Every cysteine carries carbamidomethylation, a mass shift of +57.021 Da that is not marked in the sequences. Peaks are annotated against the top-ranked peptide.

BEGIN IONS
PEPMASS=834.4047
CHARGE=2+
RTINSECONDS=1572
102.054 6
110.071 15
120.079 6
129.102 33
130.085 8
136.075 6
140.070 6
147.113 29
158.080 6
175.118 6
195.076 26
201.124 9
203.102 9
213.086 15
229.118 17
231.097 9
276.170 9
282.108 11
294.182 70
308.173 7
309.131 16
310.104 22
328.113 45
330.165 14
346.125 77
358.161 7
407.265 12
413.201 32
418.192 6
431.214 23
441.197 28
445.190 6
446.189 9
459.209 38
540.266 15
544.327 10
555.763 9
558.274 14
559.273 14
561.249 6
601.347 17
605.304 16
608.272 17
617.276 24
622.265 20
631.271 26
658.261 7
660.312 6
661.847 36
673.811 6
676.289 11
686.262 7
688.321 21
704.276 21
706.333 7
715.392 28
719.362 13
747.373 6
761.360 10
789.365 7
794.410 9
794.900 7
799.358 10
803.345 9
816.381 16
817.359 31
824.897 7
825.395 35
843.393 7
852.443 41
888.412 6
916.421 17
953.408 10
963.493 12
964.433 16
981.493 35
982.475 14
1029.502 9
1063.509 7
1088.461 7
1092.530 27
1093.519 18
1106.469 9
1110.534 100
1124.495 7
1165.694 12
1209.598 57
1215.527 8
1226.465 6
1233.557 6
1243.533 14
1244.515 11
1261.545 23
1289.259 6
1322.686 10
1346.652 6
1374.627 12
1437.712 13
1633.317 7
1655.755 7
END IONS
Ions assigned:
* 147.113 = y1 +K
* 294.182 = y2 +F
* 407.265 = y3 +I
* 544.327 = y4 +H
* 601.347 = y5 +G
* 715.392 = y6 +N
* 852.443 = y7 +H
* 981.493 = y8 +E
* 1110.534 = y9 +E
* 555.763 = y9++
* 1209.598 = y10 +V
* 605.304 = y10++
* 1322.686 = y11 +L
* 661.847 = y11++
* 1437.712 = y12 +D
* 719.362 = y12++
* 231.097 = b2 +ET
* 346.125 = b3 +D
* 459.209 = b4 +L
* 558.274 = b5 +V
* 953.408 = b8 +EEH
* 1124.495 = b10 +NG
* 1261.545 = b11 +H
* 631.271 = b11++
* 1374.627 = b12 +I
* 761.360 = b13++ +F
* 129.102 = y1-H2O
* 130.085 = y1-NH3
* 276.170 = y2-H2O
* 963.493 = y8-H2O
* 1092.530 = y9-H2O
* 1093.519 = y9-NH3
* 213.086 = b2-H2O
* 328.113 = b3-H2O
* 441.197 = b4-H2O
* 540.266 = b5-H2O
* 1106.469 = b10-H2O
* 1243.533 = b11-H2O
* 1244.515 = b11-NH3
* 622.265 = b11-H2O++
* 102.054 = a1
* 203.102 = a2
* 431.214 = a4
* 1233.557 = a11
* 825.395 = parent-H2O++
* 201.124 = internal DL-CO
* 229.118 = internal DL
* 308.173 = internal GHI
* 309.131 = internal HNG
* 330.165 = internal TDL
* 358.161 = internal VEE
* 446.189 = internal HNGH
* 110.071 = immonium H
* 120.079 = immonium F
ID: ETDLVEEHNGHIFK - firm
Modified residues: none; Formula: C73H110N20O25; Calculated monoisotopic mass: 1666.7951 Da; Precursor error: -0.2 ppm; Matched intensity: 69%; Neutral mass: 1666.795 Da

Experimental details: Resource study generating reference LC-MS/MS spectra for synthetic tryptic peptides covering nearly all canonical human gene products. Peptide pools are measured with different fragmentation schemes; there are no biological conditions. Sample conditions: run type: standard. Fragmentation was carried out by HCD. Material: synthetic peptides.